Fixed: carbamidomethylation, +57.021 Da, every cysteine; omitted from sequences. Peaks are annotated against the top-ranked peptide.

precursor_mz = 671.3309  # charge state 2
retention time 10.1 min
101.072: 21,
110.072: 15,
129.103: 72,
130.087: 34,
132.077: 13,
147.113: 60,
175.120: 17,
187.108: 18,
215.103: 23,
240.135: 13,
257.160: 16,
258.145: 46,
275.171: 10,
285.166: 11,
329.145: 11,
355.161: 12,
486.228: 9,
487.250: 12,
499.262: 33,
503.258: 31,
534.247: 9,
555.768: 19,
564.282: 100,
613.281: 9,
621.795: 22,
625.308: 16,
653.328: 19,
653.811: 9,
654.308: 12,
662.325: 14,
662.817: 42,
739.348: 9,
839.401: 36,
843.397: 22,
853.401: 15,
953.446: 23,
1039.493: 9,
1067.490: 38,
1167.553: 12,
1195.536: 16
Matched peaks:
ion	m/z
imm Q	101.072
y1-H2O+	129.103
y1-NH3+	130.087
y1+	147.113
a2+	187.108
b2+	215.103
y2-H2O+	257.160
y2-NH3+	258.145
y2+	275.171
internal GAR	285.166
y5-NH3+	486.228
b5+	499.262
y5+	503.258
b12++	534.247
y12-NH3++	555.768
y12++	564.282
y13-NH3++	613.281
y13++	621.795
precursor-H2O++	662.325
precursor-NH3++	662.817
b9+	839.401
y9+	843.397
b11+	953.446
a12+	1039.493
b12+	1067.490
a13+	1167.553
b13+	1195.536
Match: VN[Deamidated]GARPGADGGNQK, probability 0.99
PTMs: deamidation on N2
Molecular formula: C53H88N20O21
Share of listed intensity explained: 81%
Bonds covered: 7 of 13
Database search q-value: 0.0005
Protein match: Heat shock protein 110 (hsp-110, Q05036)
Position in protein: 466-479
Organism: Caenorhabditis elegans
Measured neutral mass: 1340.647 Da
Stretches of unproven order: G3-R5, P6-D9

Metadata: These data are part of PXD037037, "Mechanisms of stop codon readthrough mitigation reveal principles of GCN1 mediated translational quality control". The study's record names Caenorhabditis elegans and Homo sapiens. The proteins had been digested by trypsin. Spectra from Q Exactive HF, fragmentation method HCD.